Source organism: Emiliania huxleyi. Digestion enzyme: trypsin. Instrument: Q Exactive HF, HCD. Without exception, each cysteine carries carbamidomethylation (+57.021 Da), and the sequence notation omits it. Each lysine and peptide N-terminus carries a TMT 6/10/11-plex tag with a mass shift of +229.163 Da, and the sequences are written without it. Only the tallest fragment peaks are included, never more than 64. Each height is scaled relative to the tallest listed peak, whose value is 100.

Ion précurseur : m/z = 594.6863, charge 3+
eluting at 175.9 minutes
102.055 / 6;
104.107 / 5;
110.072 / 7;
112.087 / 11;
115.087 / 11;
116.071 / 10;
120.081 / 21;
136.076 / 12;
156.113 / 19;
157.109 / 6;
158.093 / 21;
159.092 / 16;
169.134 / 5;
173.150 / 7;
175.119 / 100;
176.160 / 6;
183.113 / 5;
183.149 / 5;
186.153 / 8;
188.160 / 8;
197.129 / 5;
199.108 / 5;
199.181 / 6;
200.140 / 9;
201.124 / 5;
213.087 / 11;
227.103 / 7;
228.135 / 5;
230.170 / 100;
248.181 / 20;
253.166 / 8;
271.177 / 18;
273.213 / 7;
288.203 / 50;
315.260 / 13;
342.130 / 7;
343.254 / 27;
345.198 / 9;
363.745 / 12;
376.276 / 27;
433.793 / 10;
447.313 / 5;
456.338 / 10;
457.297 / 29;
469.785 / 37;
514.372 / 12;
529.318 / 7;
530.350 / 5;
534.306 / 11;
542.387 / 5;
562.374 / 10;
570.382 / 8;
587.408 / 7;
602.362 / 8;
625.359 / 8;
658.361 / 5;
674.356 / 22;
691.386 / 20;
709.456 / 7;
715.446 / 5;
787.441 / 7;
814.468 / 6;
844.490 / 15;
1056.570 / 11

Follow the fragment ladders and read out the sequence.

The precursor, m/z 594.6863 with charge state 3+, has neutral mass 1781.037 Da.

y ions, from the C-terminus, starting at water plus a proton (19.018):
y1 175.119: +156.101 = R
y2 288.203: +113.084 = L/I
y? 602.362: +314.159 = a stretch that the mass alone does not identify
y? 715.446: +113.084 = L/I
y? 844.490: +129.044 = E
y? 1056.570: +212.080 = possibly D + P
MH+ - last y ion: 725.47 = a stretch that the mass alone does not identify

b series, N-terminal residue first, counted from a proton (1.007):
b1 343.254: +342.247 = L/I with the terminal +229.16
b2 457.297: +114.043 = N
b3 570.382: +113.085 = L/I

The complement of y 1056.570 lies 156.10 from b 570.382: R

So far the sequence reads LNLR[212.080]EL[314.159]LR, with masses in place of the unread parts. I and L are not distinguished.

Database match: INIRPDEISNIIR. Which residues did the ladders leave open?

212.080 Da is PD, whose residues add up to 212.080.
314.159 Da is SNI, whose residues add up to 314.159.
Whole peptide: calculated 1781.036 Da, measured 1781.037.

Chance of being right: 99%
Interpreted peaks: 230.170 -> cleaved tag, 175.119 -> y1, 288.203 -> y2, 469.785 -> b6^2, 457.297 -> b2, 343.254 -> b1, 158.093 -> y1-NH3, 691.386 -> b10^2, 271.177 -> y2-NH3, 844.490 -> y7, 315.260 -> a1, 363.745 -> b4^2, 213.087 -> int(PD), 1056.570 -> y9, 112.087 -> imm. R-NH3, 534.306 -> b7^2, 200.140 -> int(NI-CO), 625.359 -> b9-H2O^2, 570.382 -> b3, 602.362 -> y5, 709.456 -> b4-NH3, 342.130 -> int(PDE), 102.055 -> imm. E, 157.109 -> y1-H2O, 201.124 -> int(IS), 228.135 -> int(NI), 715.446 -> y6, 542.387 -> a3, 183.113 -> int(IS-H2O)